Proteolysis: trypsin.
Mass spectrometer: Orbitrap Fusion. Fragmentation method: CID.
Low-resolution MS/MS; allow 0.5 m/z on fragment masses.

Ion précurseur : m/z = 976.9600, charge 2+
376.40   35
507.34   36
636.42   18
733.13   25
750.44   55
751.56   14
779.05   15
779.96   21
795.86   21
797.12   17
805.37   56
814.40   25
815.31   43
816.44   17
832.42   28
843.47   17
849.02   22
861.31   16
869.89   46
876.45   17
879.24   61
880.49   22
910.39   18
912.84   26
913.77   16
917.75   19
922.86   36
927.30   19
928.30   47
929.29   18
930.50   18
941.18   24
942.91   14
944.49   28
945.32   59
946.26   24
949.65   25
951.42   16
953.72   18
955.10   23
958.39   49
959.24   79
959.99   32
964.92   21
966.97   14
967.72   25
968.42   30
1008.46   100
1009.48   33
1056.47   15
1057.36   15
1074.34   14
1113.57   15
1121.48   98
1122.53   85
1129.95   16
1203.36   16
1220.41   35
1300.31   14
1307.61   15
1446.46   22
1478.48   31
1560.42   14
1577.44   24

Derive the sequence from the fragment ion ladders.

Neutral mass 1951.905 Da (precursor m/z 976.9600, 2+).

Stepping through the y ions from the C-terminus, beginning from water plus a proton (19.018):
y1 376.40: +357.38 = K(+229.16)
y2 507.34: +130.94 = M
y3 636.42: +129.08 = E
y4 750.44: +114.02 = N
y5 879.24: +128.80 = E
y6 1008.46: +129.22 = E
y7 1121.48: +113.02 = L/I
y8 1220.41: +98.93 = V
y9 1307.61: +87.20 = S
y11 1478.48: +170.87 = tentatively G + N, order unknown
The last y ion falls 474.43 short of MH+, which corresponds to a gap, left open

With a proton (1.007) as the starting point, the b ladder from the N-terminus reads:
b 733.13: +732.12 = a gap, left open
b 832.42: +99.29 = V
b 945.32: +112.90 = L/I
b 1074.34: +129.02 = E
b 1203.36: +129.02 = E
b 1446.46: +243.10 = tentatively D + Q, or E + N, or G + W, or R + S, order unknown
b 1577.44: +130.98 = M
From the last b ion to the whole peptide (MH+, less water): 357.46 = K(+229.16)

Together the steps give {474.43}{170.87}SVLEENEMK[TMT6plex], with each open stretch written as its mass. L = Leu or Ile.

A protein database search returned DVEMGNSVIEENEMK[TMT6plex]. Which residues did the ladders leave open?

The gap of 474.43 is DVEM, calculated 474.178.
The gap of 170.87 is GN, calculated 171.064.
The peptide's calculated mass is 1951.907 Da.

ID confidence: confident
Labelled peaks:
376.40,y1
507.34,y2
636.42,y3
733.13,b7
750.44,y4
751.56,y4 isotope
805.37,y12(2+)
814.40,b8-H2O
815.31,b8-NH3
816.44,b8-NH3 isotope
832.42,b8
869.89,y13(2+)
879.24,y5
927.30,b9-H2O
945.32,b9
946.26,b9 isotope
967.72,prec-H2O(2+)
1008.46,y6
1009.48,y6 isotope
1056.47,b10-H2O
1074.34,b10
1121.48,y7
1122.53,y7 isotope
1203.36,b11
1220.41,y8
1307.61,y9
1446.46,b13
1478.48,y11
1560.42,b14-NH3
1577.44,b14